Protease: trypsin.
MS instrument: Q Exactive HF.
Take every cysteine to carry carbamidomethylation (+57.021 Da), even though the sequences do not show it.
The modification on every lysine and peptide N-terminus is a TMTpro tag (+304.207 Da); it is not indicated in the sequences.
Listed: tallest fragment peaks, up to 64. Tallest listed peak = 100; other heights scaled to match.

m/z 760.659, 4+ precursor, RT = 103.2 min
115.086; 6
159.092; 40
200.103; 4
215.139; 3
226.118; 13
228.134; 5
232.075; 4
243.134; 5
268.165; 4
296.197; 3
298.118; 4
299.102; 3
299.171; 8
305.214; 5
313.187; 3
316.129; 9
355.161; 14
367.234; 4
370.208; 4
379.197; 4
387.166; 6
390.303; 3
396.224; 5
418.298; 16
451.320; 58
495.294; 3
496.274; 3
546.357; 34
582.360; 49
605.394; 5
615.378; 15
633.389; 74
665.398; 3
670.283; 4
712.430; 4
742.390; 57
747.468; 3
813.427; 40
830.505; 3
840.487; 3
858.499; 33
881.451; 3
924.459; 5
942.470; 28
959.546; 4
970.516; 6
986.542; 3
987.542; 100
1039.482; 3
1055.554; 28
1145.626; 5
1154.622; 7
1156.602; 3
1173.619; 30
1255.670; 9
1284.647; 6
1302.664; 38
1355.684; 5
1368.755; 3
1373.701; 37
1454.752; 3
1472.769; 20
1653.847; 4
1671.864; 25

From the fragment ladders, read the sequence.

With m/z 760.659 and charge 4+, the precursor has a neutral mass of 3038.607 Da.

Stepping through the y ions from the C-terminus, beginning from water plus a proton (19.018):
y1 451.320: +432.302 = K(+304.21)
y2 582.360: +131.040 = M
y3 742.390: +160.030 = C(+57.02)
y4 813.427: +71.037 = A
y5 942.470: +129.043 = E
y6 1055.554: +113.084 = L/I
y7 1154.622: +99.068 = V
y8 1255.670: +101.048 = T
y9 1368.755: +113.085 = L/I
Delta (MH+ - last y): 1670.86 = residues not identified by this step

b series (read from the N-terminus; start 1.007, a proton):
b1 418.298: +417.291 = L/I with the terminal +304.21
b2 546.357: +128.059 = Q
b3 633.389: +87.032 = S
b5 858.499: +225.110 = a gap consistent with P + Q
b6 987.542: +129.043 = E
b7 1173.619: +186.077 = W
b8 1302.664: +129.045 = E
b9 1373.701: +71.037 = A
b10 1472.769: +99.068 = V
b12 1671.864: +199.095 = a gap consistent with A + Q

From these steps alone: LQS[225.110]EWEAV[199.095]LTVLEACMK. Any L could be I.

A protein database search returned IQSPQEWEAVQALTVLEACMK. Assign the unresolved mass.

225.110: PQ, 225.111 by calculation
199.095: QA, 199.096 by calculation
Total: 3038.607 Da calculated, 3038.607 Da from the precursor.

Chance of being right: 0.99
Fragment annotation: 987.542: b_6 | 633.389: b_3 | 451.320: y_1 | 742.390: y_3 | 582.360: y_2 | 813.427: y_4 | 159.092: W immonium | 1302.664: b_8 | 1373.701: b_9 | 546.357: b_2 | 858.499: b_5 | 1173.619: b_7 | 1055.554: y_6 | 942.470: y_5 | 1671.864: b_12 | 1472.769: b_10 | 418.298: b_1 | 615.378: b_3-H2O | 355.161: internal-PQE | 226.118: internal-PQ | 316.129: internal-EW | 1255.670: y_8 | 299.171: internal-AVQ | 1154.622: y_7 | 387.166: internal-WEA | 970.516: b_6-NH3 | 1284.647: b_8-H2O | 1355.684: b_9-H2O | 1145.626: a_7 | 243.134: internal-LE | 305.214: intact tag | 605.394: a_3 | 228.134: internal-VQ | 924.459: y_5-H2O | 959.546: a_6 | 670.283: internal-PQEWE | 200.103: internal-QA | 1653.847: b_12-H2O | 712.430: b_4-H2O | 370.208: internal-AVQA | 232.075: internal-AC | 298.118: internal-EW-H2O | 830.505: a_5 | 390.303: a_1 | 1454.752: b_10-H2O | 840.487: b_5-H2O | 313.187: internal-QAL | 215.139: internal-LT | 1156.602: b_7-NH3 | 1368.755: y_9